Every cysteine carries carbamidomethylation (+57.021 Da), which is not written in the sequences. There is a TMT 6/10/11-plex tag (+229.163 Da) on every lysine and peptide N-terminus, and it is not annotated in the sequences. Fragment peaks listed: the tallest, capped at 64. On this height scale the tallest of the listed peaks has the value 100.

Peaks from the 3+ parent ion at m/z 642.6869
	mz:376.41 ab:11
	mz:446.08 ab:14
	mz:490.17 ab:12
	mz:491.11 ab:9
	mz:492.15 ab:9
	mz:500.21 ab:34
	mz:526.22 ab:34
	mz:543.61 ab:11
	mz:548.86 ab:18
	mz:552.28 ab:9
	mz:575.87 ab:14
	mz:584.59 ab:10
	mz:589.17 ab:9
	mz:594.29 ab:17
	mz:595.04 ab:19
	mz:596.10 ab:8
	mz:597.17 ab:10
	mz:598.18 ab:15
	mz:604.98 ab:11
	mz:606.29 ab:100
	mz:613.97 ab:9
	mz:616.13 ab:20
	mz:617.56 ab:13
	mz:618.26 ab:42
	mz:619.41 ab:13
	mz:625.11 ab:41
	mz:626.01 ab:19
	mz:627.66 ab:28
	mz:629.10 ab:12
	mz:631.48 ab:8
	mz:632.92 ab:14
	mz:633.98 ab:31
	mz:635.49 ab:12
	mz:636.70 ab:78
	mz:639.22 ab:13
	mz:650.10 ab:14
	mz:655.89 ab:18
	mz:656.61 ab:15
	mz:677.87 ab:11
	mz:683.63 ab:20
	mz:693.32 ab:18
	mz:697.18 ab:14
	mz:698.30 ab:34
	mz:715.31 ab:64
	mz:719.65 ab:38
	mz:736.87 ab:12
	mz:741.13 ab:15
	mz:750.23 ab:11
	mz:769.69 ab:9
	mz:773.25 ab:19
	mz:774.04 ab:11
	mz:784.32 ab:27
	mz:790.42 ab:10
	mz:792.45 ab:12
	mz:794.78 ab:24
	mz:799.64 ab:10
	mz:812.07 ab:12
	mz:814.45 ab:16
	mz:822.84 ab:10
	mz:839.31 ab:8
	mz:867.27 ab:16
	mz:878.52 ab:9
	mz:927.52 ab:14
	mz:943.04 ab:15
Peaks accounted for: y4 at 526.22, y5 at 639.22, y7 at 839.31, y8^2 at 500.21, y10^2 at 606.29, y11^2 at 655.89, y13^2 at 792.45, b3 at 616.13, b4 at 715.31, b6 at 927.52, parent-H2O^3 at 636.70
Best match: LWSVPDCSLLHTLR
Confidence: 0.99
Modifications: only the fixed ones
Theoretical neutral mass: 1925.0396 Da
Error: -0.4 ppm
Share of listed intensity explained: 32%
Backbone bonds with an ion: 7 of 13
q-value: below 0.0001
Taxon: Mus musculus

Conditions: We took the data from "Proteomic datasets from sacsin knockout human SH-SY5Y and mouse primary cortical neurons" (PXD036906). The sample comes from Mus musculus. Digestion: trypsin. Fragment ions were generated by CID. Fragment masses are of low resolution, good to about 0.5 m/z.